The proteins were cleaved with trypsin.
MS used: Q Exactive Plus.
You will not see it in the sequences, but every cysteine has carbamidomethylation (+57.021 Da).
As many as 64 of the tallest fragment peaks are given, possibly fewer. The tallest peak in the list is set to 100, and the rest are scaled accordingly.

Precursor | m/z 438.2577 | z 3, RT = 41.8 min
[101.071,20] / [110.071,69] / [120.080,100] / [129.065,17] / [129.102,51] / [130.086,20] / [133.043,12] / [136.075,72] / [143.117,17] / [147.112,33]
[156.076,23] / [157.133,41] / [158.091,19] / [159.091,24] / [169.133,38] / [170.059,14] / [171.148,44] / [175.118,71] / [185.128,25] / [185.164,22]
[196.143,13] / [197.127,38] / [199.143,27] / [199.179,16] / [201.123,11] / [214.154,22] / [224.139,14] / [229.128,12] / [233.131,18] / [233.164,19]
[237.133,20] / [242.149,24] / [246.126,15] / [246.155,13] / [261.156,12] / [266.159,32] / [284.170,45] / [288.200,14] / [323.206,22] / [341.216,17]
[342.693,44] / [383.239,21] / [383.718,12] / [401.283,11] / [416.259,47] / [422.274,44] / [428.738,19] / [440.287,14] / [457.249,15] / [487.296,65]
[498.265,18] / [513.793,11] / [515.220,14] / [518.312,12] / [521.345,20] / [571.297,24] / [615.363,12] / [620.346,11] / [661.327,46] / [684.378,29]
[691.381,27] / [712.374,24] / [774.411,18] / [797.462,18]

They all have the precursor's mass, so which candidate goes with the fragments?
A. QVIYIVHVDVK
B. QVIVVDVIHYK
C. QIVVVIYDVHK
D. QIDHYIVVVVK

QIVVVIYDVHK, option C.

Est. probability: 99%
Annotated peaks: a1 (101.071), imm H (110.071), y1-H2O (129.102), y1-NH3 (130.086), imm Y (136.075), y1 (147.112), a2 (214.154), b2-H2O (224.139), b2 (242.149), y2-H2O (266.159), y2 (284.170), b3-H2O (323.206), b3 (341.216), y3 (383.239), b4-H2O (422.274), b4 (440.287), y4 (498.265), internal YDVH (515.220), b5-H2O (521.345), y5 (661.327), y6 (774.411)